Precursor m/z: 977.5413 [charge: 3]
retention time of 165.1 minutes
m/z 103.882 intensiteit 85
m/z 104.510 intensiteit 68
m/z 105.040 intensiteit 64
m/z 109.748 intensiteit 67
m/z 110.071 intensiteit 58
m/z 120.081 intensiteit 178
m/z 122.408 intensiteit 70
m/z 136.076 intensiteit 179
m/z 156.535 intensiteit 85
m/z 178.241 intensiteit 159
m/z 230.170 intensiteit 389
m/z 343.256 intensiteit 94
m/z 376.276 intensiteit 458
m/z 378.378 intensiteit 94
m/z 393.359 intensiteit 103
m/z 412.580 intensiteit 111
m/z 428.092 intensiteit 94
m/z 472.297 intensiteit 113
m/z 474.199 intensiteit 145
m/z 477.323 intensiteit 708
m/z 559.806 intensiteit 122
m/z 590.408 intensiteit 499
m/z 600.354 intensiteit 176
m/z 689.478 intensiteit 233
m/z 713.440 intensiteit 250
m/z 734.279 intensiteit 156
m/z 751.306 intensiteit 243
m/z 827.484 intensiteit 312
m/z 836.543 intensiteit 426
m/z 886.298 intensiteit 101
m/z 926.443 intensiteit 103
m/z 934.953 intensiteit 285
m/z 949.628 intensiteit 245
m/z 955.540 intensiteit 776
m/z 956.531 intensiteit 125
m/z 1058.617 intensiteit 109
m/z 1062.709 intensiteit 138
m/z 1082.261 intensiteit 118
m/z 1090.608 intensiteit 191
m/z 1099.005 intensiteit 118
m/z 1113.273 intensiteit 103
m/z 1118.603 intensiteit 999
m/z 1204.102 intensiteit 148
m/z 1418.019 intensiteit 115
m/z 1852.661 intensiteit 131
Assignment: [+229.1629]-LEQLNQYPDFNNYLIFVLTK[+229.1629] [confident, 99%]
Chemical formula: C133[13C]8H214N28[15N]2O37; Calculated monoisotopic mass: 2929.5995 Da; Precursor mass error: +0.9 ppm; Explained intensity: 71%; Cleavages seen: 14 of 19; Protein match: Importin N-terminal domain-containing protein (TNPO1, A0ABI7YDY2); Location: 45-64; Protein's organism: Felis catus
Annotation:
1118.603 → b7
955.540 → b6
477.323 → y2
590.408 → y3
376.276 → y1
836.543 → y5
230.170 → cleaved tag
827.484 → b5
713.440 → b4
949.628 → y6
751.306 → internal PDFNNY
689.478 → y4
1090.608 → a7
136.076 → immonium Y
120.081 → immonium F
600.354 → b3
474.199 → internal PDFN
1062.709 → y7
472.297 → b2
343.256 → b1

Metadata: The biological source of the sample is Felis catus. The proteins had been digested by trypsin. Acquisition instrument: Orbitrap Fusion Lumos.